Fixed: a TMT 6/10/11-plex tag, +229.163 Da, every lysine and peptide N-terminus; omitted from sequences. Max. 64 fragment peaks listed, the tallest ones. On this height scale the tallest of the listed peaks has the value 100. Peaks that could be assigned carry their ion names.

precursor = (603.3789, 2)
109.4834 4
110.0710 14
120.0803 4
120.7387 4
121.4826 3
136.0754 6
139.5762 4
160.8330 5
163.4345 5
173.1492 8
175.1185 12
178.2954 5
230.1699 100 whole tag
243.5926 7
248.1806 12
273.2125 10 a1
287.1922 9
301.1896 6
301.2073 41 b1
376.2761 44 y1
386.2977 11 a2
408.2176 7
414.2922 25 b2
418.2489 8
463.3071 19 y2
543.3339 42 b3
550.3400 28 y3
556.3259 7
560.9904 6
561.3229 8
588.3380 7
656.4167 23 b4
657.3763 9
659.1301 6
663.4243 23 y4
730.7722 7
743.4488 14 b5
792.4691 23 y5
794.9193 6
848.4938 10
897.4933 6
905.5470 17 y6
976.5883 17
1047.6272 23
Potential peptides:
1. AIELSSK 0.99
Modified residues: only the fixed ones
Molecular formula: C48[13C]8H98N10[15N]2O16
Theoretical neutral mass: 1204.7433 Da
Error: -0.0 ppm
Matched intensity: 64%
Bond coverage: 6 of 6
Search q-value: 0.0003
Protein's organism: Canis lupus
Stretches of unproven order: none

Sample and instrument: Taxon: Canis lupus familiaris. Experimental condition: strain: MDCK-II. The proteins were cleaved with trypsin. Measurements were performed with Orbitrap Fusion Lumos as the instrument.